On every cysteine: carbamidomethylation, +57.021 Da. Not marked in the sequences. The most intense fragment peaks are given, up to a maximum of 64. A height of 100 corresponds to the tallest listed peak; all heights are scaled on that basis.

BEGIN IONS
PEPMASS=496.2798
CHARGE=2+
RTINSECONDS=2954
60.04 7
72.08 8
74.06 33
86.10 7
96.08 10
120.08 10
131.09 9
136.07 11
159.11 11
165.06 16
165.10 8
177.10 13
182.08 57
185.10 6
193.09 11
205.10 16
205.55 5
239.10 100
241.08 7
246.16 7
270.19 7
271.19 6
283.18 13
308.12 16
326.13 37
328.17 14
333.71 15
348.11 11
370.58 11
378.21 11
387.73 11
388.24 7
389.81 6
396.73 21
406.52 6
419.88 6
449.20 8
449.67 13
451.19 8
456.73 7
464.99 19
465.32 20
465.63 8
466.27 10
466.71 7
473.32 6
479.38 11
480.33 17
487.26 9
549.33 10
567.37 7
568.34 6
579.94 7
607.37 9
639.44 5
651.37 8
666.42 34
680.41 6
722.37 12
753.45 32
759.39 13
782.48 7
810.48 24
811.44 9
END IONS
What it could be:
  IRPISVSGY (prob. 98%)
Backbone bonds with an ion: 6 of 8; Protein's organism: Haloferax mediterranei
Peaks accounted for: {"72.08": "immonium V", "86.10": "immonium L/I", "182.08": "y1", "239.10": "y2", "270.19": "b2", "308.12": "y3-H2O", "333.71": "b6(2+)", "480.33": "b4", "567.37": "b5", "666.42": "b6", "722.37": "y7", "753.45": "b7", "782.48": "a8", "810.48": "b8"}

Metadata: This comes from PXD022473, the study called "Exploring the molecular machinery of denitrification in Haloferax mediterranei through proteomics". Sampled organism(s): Haloferax mediterranei ATCC 33500. The sample: strain: R-4 (ATCC 33500); material: membrane fraction (detergent micelles); genotype: wild type; treatment: anaerobic with 50 mM nitrate (denitrifying); time: 6 days anaerobic incubation; medium: 20% salt water with 0.5% yeast extract; extract: Triton X-100 solubilised membrane proteins; method: reversed-phase peptide LC, positive ESI QTOF, Auto MS/MS. Enzyme: trypsin. Fragmentation | CID.